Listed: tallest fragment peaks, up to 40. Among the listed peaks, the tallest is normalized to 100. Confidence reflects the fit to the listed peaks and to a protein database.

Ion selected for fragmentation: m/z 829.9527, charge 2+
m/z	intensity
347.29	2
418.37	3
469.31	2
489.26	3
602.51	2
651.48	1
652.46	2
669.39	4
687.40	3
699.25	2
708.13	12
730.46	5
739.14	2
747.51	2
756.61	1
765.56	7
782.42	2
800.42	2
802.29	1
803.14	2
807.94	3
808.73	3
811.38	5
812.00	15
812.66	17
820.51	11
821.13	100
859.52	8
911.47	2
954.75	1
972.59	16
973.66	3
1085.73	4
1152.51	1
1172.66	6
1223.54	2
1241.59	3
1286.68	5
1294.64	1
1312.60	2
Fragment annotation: y3 +TVK at 347.29, y4 +A at 418.37, y5 +A at 489.26, y7 +QI at 730.46, y8 +E at 859.52, y9 +I at 972.59, y10 +I at 1085.73, y11 +S at 1172.66, y12 +N at 1286.68, y13²⁺ +K at 708.13, y14²⁺ +D at 765.56, b6 at 687.40, b7 +I at 800.42, b11 at 1241.59, b12 +A at 1312.60, b4-H2O at 469.31, b6-H2O at 669.39, b7-H2O at 782.42, b8-H2O at 911.47, b12-H2O at 1294.64, prec-H2O²⁺ at 821.13, y9 iso1 at 973.66
Candidate: EDKNSIIEQIAATVK
Chance of being right: 0.99
PTMs: none
Elemental formula: C71H123N19O26
Monoisotopic mass: 1657.8887 Da
Precursor mass error: +1.3 ppm
Matched intensity: 72%
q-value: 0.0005
Observed mass: 1657.891 Da
Order not fixed by the main ion series: Q9-I10, T13-K15

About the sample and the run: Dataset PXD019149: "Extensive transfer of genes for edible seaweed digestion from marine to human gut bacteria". The sample was prepared from Bacteroides thetaiotaomicron. Experimental condition: strain: 3731. Peptides were produced with trypsin as the protease. Instrument: LTQ Orbitrap Classic, CID. Fragment m/z values are accurate only to about 0.5.